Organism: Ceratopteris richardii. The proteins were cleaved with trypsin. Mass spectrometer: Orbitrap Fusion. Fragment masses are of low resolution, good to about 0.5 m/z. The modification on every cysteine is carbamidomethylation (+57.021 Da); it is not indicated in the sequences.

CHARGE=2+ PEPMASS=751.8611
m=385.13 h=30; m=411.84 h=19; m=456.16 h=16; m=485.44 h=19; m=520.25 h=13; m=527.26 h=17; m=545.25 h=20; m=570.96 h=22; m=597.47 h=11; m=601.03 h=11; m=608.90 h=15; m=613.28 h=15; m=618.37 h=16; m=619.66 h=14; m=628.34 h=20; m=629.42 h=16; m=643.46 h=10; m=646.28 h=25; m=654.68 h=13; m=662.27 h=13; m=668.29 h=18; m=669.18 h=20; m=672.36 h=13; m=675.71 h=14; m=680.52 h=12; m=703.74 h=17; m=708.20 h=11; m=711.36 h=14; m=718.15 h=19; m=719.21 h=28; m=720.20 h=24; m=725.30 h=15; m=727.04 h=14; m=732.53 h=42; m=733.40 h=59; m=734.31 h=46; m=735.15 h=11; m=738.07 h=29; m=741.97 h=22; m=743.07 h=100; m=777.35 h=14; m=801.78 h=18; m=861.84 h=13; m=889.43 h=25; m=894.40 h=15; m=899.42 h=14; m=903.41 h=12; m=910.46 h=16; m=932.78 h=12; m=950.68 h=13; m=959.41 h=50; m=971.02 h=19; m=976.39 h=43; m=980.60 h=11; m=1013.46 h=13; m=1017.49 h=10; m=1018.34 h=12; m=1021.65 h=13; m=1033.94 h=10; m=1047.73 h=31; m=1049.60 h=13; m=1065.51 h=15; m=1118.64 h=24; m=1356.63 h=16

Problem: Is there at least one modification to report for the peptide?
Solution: Yes. To be listed: acetylation on the N-terminus and oxidation on M9.

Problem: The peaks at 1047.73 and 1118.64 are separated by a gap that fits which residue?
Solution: The spacing comes out at 70.91. That corresponds to alanine (A), residue mass 71.04.

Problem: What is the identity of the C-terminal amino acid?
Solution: Lysine, written K.

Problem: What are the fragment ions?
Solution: {"743.07": "prec-H2O++", "976.39": "y8", "1047.73": "y9", "385.13": "b4", "1118.64": "y10", "485.44": "y4", "527.26": "b6", "456.16": "b5", "1356.63": "b13", "1018.34": "b10", "903.41": "b9"}

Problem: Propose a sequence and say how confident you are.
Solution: [Acetyl]-GTLAAADNM[Oxidation]DPLQK - confident, 99%

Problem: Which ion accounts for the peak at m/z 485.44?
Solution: At m/z 485.44: y4, corresponding to the last 4 residues (PLQK), charge 1+.

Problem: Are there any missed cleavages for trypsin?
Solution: None present.